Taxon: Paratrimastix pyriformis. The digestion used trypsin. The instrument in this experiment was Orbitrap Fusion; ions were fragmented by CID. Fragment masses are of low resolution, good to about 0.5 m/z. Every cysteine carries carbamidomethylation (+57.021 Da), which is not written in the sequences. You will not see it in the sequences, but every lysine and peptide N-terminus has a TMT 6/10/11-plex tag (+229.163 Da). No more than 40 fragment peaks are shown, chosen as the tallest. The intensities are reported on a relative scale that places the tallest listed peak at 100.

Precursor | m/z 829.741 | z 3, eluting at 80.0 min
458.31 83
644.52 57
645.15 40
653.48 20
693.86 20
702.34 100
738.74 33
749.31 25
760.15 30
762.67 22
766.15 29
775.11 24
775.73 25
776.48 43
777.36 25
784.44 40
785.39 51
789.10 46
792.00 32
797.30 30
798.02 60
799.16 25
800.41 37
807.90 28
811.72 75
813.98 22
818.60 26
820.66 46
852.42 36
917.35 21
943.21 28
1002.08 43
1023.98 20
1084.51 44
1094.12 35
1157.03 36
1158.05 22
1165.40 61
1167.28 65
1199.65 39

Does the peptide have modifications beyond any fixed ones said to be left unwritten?
No modifications to list.

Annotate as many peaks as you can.
mz,ion
784.44,y6
1084.51,y10
1199.65,y11 +D
1094.12,y18++
800.41,b4
458.31,b5++ +D
645.15,b8++ +EED
702.34,b9++ +D
852.42,b13++
917.35,b14++ +E
1002.08,b16++ +VA
1157.03,b18++ +FY

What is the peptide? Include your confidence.
AAAKDEEDDAGGDEVAFYR, probability 99%

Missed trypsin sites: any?
The chain stayed uncut after K4, which makes 1.